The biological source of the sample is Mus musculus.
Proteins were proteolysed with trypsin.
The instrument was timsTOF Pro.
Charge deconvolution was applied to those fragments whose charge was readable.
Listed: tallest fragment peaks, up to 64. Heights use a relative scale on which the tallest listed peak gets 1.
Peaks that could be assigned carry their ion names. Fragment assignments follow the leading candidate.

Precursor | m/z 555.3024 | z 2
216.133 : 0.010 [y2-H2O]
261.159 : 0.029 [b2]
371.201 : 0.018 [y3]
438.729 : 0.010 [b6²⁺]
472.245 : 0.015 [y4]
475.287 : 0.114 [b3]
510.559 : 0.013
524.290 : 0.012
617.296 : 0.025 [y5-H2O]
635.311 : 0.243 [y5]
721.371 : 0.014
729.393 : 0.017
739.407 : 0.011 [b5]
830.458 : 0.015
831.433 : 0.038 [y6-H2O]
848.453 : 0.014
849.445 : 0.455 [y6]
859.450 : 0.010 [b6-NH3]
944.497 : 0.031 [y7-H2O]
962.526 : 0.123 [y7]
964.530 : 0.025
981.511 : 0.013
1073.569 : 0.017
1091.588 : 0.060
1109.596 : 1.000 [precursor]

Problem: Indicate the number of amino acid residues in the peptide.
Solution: Length: 8 residues.

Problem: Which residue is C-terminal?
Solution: Lysine, K.

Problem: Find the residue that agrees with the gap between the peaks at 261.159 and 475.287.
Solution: The spacing of 214.128 matches lysine (K) with hydroxyisobutyrylation, whose residue mass is 214.132.

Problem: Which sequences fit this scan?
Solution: FLK(hib)YTHSK
How sure: 0.90
Also possible: none close

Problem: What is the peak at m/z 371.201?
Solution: The ion at m/z 371.201 is y3, corresponding to the last 3 residues (HSK), charge 1+.

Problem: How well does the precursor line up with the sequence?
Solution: Error -1.3 ppm vs. calculated m/z 555.3031.